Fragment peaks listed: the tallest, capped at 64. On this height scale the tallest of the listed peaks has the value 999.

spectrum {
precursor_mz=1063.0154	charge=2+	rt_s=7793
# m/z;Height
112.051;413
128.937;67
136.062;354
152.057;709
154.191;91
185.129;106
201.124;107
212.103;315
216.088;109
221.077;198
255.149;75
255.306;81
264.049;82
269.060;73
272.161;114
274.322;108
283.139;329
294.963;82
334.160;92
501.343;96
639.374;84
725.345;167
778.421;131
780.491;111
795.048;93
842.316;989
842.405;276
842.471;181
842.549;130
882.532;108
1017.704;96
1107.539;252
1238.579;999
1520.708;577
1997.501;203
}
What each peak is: y2 at 221.077, y3 at 334.160, b2 at 185.129, b8 at 778.421, b11 at 1107.539, b12 at 1238.579, b14^2 at 725.345, b15 at 1520.708, int. ALS at 272.161, int. PNA at 283.139
Assignment: ALTNAVAHVDDMPNALSALSD (prob. 0.90)
Theoretical neutral mass: 2124.0157 Da | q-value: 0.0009 | Stretches of unproven order: A1-L2, T3-H8, V9-D11, P13-N14, L16-A18, S20-D21

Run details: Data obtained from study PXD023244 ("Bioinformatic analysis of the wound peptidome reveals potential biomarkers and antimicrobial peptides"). The sample was prepared from Homo sapiens. Experimental condition: material: wound fluid; method: Q Exactive HF-X, label free, data-dependent acquisition. The peptides were analyzed without enzymatic digestion.